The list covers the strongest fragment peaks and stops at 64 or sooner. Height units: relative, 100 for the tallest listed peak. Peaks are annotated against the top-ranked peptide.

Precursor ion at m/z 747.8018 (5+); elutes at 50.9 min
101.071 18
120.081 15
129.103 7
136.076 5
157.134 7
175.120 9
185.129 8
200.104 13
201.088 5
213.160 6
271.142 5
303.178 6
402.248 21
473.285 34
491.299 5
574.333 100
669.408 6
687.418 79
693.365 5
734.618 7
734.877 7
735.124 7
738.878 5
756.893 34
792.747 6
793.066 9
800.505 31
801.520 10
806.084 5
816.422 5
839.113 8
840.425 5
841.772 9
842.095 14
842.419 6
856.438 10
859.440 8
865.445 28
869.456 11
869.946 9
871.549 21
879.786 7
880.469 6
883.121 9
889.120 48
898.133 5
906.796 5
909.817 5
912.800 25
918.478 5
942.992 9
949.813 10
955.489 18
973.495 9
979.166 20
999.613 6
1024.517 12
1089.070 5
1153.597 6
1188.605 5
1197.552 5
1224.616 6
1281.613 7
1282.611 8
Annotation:
- 175.120: y1 +R
- 303.178: y2 +Q
- 402.248: y3 +V
- 473.285: y4 +A
- 574.333: y5 +T
- 687.418: y6 +L
- 800.505: y7 +L
- 871.549: y8 +A
- 999.613: y9 +Q
- 201.088: b2 +EA
- 693.365: b6
- 756.893: b13^2+
- 869.456: b16^2+ +PGA
- 942.992: b17^2+ +F
- 1024.517: b18^2+ +Y
- 1188.605: b21^2+ +KEA
- 792.747: b21^3+
- 841.772: b22^3+ +F
- 865.445: b23^3+ +A
- 889.120: b24^3+ +A
- 912.800: b25^3+ +A
- 955.489: b26^3+ +Q
- 979.166: b27^3+ +A
- 669.408: y6-H2O
- 491.299: y9-H2O^2+
- 157.134: int. AI-CO
- 185.129: int. AI
- 200.104: int. AQ
- 271.142: int. AAQ
- 101.071: imm. Q
- 120.081: imm. F
- 136.076: imm. Y
Sequence: EAIELHKKEFGTEPGAFYKEAFAAAQALLTAVQR
P(correct): 99%
Calculated monoisotopic mass: 3733.9468 Da
Precursor mass error: +6.9 ppm
Bond coverage: 19 of 33
Source protein: High-affinity branched chain amino acid ABC transporter, periplasmic branched chain amino acid-binding protein (DVU_0547, Q72EN0)
Position in protein: 287-320
Protein's organism: Nitratidesulfovibrio vulgaris
Neutral mass: 3733.973 Da
Residues the ladder does not order: E1-A2, I3-H6, K7-E13, P14-A16, K19-A21

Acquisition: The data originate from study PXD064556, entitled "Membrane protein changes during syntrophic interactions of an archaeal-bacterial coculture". Organisms in this study: Nitratidesulfovibrio vulgaris str. Hildenborough and Methanococcus maripaludis S2. Sample details: material: whole cells; medium: CCMA medium, anaerobic, 37 °C; time: stationary phase. The proteins had been digested by trypsin. Run on Orbitrap Exploris 480, fragmented with HCD.